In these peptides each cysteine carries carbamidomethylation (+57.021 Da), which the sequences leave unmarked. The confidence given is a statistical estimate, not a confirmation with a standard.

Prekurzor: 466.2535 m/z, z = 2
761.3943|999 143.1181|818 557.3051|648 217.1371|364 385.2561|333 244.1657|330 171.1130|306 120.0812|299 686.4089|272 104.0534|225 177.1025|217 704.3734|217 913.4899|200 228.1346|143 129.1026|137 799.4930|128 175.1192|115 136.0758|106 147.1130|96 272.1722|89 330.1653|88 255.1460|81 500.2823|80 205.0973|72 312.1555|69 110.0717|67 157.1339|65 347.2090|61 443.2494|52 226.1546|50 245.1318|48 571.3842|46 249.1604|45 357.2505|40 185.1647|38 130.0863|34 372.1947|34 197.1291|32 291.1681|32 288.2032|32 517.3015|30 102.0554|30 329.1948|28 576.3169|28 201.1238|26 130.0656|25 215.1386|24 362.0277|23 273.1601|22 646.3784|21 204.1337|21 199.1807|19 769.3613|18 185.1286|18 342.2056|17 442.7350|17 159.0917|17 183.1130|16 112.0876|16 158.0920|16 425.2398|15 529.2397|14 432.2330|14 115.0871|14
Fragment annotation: 112.0876 immonium R-NH3 | 120.0812 immonium F | 143.1181 a2 | 158.0920 y1-NH3 | 171.1130 b2 | 175.1192 y1 | 177.1025 int GF-CO | 205.0973 int GF | 228.1346 b3 | 255.1460 y2-NH3 | 272.1722 y2 | 372.1947 y7-H2O^2 | 385.2561 y3 | 500.2823 y4 | 529.2397 b6-H2O | 557.3051 y5 | 704.3734 y6 | 761.3943 y7
Hits:
1) GLGFGDLPR (confidence 99%)
PTMs: none | Molecular formula: C42H66N12O12 | Error: +0.1 ppm | Bonds covered: 7 of 8 | Protein match: Centrin, putative (Tb07.28B13.660, Q57WF6) | Organism: Trypanosoma brucei | Residues whose order the peaks leave open: G1-L2

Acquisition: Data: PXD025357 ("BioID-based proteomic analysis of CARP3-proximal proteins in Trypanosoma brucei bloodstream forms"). Sampled organism(s): Trypanosoma brucei. Sample conditions: material: cells; time: bloodstream form. enzyme=trypsin. Spectrometer: Q Exactive. Processing: isotope clusters collapsed and converted to charge 1; other peaks left as measured.